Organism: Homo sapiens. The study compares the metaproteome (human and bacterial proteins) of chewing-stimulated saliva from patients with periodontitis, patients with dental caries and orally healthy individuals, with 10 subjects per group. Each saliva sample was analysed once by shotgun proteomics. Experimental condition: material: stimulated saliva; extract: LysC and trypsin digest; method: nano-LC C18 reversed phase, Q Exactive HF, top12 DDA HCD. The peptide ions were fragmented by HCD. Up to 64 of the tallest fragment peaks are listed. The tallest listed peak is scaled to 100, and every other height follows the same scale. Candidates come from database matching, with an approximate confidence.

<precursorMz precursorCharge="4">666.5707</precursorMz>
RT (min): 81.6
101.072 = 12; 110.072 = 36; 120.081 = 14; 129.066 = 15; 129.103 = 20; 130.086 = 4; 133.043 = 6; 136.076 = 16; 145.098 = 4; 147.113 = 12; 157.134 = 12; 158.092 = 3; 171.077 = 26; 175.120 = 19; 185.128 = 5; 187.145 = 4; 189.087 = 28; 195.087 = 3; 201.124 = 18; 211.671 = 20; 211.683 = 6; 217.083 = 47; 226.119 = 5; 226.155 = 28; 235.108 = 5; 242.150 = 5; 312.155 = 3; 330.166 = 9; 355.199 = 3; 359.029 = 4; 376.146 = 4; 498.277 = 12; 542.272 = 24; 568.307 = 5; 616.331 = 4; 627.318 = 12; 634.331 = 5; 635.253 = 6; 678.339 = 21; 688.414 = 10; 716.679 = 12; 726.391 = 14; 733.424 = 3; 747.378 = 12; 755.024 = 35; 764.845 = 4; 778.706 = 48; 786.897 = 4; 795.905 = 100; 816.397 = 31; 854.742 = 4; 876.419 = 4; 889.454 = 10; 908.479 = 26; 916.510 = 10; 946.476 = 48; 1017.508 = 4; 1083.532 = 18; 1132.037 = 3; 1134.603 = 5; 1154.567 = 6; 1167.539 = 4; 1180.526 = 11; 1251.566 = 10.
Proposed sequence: TDIADDGC(+57.02)PKPPEIAHGYVEHSVR
Est. probability: 0.99
Calculated mass: 2662.2446 Da; From protein: Haptoglobin (HP, P00738); Taxon: Homo sapiens
Interpreted peaks: 795.905 y14++; 946.476 y8; 778.706 y21+++; 217.083 b2; 110.072 imm(H); 755.024 y20+++; 816.397 y22+++; 189.087 a2; 226.155 internal PK; 908.479 y16++; 542.272 y9++; 678.339 y18+++; 175.120 y1; 1083.532 y9; 136.076 imm(Y); 726.391 y6; 627.318 y5; 157.134 internal IA-CO; 747.378 y13++; 716.679 y19+++; 498.277 y4; 889.454 y7; 330.166 b3; 133.043 imm(C(cam)); 1154.567 y10; 634.331 y11++; 185.128 internal IA; 854.742 y23+++; 786.897 y14-H2O++; 1167.539 y21++; 312.155 b3-H2O; 158.092 y1-NH3; 1132.037 y20++; 195.087 internal HG